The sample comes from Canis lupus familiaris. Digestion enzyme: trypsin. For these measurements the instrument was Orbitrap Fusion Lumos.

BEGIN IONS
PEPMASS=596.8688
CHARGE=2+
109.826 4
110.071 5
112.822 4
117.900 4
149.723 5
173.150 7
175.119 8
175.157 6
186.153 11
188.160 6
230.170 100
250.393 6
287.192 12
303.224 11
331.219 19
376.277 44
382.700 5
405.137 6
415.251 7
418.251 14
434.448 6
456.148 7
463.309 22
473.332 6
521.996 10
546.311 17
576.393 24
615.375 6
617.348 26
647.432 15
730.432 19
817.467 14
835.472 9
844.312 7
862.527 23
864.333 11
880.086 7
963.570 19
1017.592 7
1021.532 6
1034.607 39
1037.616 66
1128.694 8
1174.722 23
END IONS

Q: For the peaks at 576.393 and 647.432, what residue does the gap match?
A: With a residue mass of 71.037, alanine (A) matches the gap of 71.039.

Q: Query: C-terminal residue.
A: K, that is, lysine.

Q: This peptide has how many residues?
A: 7 residues.

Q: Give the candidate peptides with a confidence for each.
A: [TMT6plex]-TSQALSK[TMT6plex] (near certain)

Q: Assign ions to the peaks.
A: y1+ 376.277; y2+ 463.309; y3+ 576.393; y4+ 647.432; y6+ 862.527; b1+ 331.219; b2+ 418.251; b3+ 546.311; b4+ 617.348; b5+ 730.432; b6+ 817.467; a1+ 303.224; cleaved tag 230.170